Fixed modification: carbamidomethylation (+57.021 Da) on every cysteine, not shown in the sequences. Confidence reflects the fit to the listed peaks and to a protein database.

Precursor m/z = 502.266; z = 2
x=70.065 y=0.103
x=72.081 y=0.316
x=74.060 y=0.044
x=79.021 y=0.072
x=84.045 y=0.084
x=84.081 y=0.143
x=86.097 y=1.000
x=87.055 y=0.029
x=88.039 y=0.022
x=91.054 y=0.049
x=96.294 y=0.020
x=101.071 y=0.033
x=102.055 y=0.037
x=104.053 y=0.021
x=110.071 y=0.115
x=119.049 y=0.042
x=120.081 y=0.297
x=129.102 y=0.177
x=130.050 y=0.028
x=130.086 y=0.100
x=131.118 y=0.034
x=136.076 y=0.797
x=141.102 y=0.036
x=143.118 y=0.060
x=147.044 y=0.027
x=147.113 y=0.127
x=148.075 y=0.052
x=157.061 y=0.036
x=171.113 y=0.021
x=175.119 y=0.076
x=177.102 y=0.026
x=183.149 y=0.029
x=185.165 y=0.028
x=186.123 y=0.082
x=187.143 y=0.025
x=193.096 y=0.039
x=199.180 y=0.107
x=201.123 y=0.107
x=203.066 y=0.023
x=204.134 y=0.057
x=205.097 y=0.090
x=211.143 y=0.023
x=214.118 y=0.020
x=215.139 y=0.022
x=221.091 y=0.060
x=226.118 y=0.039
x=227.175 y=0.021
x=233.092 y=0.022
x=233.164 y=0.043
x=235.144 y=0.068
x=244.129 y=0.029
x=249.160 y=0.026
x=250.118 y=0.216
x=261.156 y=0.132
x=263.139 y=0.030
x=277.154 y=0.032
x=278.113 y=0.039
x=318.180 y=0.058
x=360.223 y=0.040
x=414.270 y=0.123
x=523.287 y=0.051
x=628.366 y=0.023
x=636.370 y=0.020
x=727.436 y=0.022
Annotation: {"y1": 147.11, "y2": 261.16, "y3": 360.22, "y4": 523.29, "y5": 636.37, "b2": 221.09, "y1-H2O": 129.10, "y1-NH3": 130.09, "y2-NH3": 244.13, "a2": 193.10, "int(GF-CO)": 177.10, "int(VN-CO)": 186.12, "int(GF)": 205.10, "int(VN)": 214.12, "int(YV-CO)": 235.14, "int(IY-CO)": 249.16, "int(YV)": 263.14, "int(IY)": 277.15, "int(GFI)": 318.18, "immonium V": 72.08, "immonium K-NH3": 84.08, "immonium L/I": 86.10, "immonium N": 87.06, "immonium F": 120.08, "immonium Y": 136.08}
Ranked matches:
* YGFIYVNK (prob. 0.99)
Chemical formula: C50H70N10O12
Share of listed intensity explained: 66%
Cleavages seen: 6 of 7
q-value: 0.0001
Stretches of unproven order: Y1-G2

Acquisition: The sample analysed here came from Escherichia coli. Protein digestion was performed with trypsin. The mass spectrometer used was Q Exactive, with HCD as the fragmentation method.